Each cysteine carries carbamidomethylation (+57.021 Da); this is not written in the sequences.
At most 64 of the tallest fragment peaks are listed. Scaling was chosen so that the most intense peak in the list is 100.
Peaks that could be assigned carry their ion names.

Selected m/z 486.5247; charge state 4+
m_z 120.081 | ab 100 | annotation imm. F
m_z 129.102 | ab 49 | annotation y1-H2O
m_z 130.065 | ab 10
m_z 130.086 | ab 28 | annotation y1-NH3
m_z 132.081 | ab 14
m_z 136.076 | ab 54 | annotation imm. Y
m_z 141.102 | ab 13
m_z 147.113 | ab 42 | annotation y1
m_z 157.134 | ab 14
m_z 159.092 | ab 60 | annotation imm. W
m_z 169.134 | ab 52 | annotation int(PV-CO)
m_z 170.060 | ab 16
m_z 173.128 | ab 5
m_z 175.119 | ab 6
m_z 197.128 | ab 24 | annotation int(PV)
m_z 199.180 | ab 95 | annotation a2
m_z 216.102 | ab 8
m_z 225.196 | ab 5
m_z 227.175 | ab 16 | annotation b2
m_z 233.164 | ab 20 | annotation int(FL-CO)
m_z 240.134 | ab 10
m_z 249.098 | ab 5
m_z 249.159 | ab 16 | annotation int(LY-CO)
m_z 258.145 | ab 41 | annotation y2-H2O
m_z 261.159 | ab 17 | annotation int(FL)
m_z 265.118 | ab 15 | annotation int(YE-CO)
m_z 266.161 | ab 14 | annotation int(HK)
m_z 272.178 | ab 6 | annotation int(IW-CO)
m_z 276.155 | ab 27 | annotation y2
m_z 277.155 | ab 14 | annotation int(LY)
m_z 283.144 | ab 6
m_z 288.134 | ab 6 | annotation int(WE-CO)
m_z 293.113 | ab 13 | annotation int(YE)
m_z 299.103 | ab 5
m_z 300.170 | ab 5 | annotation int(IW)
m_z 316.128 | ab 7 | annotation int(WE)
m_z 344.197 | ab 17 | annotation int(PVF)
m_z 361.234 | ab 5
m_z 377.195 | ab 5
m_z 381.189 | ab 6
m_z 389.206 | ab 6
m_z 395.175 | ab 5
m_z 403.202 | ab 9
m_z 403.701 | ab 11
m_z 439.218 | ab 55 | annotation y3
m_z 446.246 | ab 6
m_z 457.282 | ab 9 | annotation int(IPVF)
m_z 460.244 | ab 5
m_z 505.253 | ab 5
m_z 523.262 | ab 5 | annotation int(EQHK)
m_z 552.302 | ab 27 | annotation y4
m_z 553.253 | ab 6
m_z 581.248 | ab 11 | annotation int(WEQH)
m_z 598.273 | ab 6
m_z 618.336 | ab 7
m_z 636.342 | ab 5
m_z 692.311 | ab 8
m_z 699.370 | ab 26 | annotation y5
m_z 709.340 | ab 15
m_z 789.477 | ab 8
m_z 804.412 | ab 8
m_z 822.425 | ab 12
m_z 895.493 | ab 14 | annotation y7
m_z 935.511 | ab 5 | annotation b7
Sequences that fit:
- LIWEQHKIPVFLYEK, 99%
Share of listed intensity explained: 78%; Bond coverage: 8 of 14; From protein: glutamate formimidoyltransferase (TDE_0296, Q73QZ7); Taxon: Treponema denticola; Precursor neutral mass: 1942.070 Da

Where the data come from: The sample comes from Treponema denticola ATCC 35405. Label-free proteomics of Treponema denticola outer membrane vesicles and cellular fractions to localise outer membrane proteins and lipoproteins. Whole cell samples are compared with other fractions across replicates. The digesting enzyme was trypsin. Recorded on Q Exactive.